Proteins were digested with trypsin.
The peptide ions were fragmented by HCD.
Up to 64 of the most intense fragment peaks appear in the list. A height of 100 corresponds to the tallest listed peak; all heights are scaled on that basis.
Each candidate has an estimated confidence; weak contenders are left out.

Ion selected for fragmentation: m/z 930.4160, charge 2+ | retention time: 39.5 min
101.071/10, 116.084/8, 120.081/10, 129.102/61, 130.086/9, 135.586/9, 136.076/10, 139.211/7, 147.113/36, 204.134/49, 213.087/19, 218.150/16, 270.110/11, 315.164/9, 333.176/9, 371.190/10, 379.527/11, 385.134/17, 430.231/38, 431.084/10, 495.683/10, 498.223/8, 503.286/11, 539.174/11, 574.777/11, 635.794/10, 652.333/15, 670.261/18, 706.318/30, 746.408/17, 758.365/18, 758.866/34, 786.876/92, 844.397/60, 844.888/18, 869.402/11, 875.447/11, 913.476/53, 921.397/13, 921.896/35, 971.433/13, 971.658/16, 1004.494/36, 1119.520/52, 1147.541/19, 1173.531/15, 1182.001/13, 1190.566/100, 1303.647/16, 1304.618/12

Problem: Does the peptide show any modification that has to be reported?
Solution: No.

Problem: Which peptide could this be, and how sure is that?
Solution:
1) GDDGPDIADEESRGLEGK | 99%

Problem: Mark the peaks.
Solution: y1-H2O (129.10) | y1-NH3 (130.09) | y1 (147.11) | y2 (204.13) | internal PD (213.09) | internal DGP (270.11) | y3-H2O (315.16) | y3 (333.18) | internal DDGP (385.13) | y5 (503.29) | b6-H2O (539.17) | y12++ (652.33) | b7 (670.26) | y7 (746.41) | y14++ (758.37) | y15++ (786.88) | y16++ (844.40) | y8 (875.45) | parent-H2O++ (921.40) | parent-NH3++ (921.90) | y9 (1004.49) | y10 (1119.52) | y11-NH3 (1173.53) | y11 (1190.57) | y12 (1303.65)

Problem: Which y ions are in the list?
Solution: y1, y2, y3, y5, y7, y8, y9, y10, y11, y12, y14, y15 and y16.

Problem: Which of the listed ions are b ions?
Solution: b7.

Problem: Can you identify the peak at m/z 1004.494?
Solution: The ion y9 gives the peak at m/z 1004.494; it corresponds to the last 9 residues (EESRGLEGK), charge 1+.